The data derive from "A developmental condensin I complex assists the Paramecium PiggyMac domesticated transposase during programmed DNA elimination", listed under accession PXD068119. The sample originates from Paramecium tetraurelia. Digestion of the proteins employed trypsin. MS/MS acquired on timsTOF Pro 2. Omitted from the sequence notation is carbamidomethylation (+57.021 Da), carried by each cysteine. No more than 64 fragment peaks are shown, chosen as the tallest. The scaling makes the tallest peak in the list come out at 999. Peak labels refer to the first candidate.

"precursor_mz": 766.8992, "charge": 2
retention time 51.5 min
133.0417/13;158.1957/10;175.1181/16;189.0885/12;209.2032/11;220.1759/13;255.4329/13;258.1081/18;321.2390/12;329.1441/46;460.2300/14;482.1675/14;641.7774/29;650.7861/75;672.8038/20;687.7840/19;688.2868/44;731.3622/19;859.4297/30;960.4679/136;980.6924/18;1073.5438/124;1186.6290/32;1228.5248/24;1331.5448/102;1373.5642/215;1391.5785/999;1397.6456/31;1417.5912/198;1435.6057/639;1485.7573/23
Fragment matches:
- 175.1181: y1 +R
- 731.3622: y6
- 859.4297: y7 +Q
- 960.4679: y8 +T
- 1073.5438: y9 +L
- 1186.6290: y10 +L
- 189.0885: b2 +ST
- 460.2300: b5 +SAL
- 258.1081: b3-H2O
- 329.1441: b4-H2O
Call: STSALLTQIDEAQR
ID confidence: 90%
Chemical formula: C63H109N19O25
Error: -0.2 ppm
Share of listed intensity explained: 15%
Cleavages seen: 7 of 13
Protein match: Uncharacterized protein (GSPATT00031027001, A0BQI1)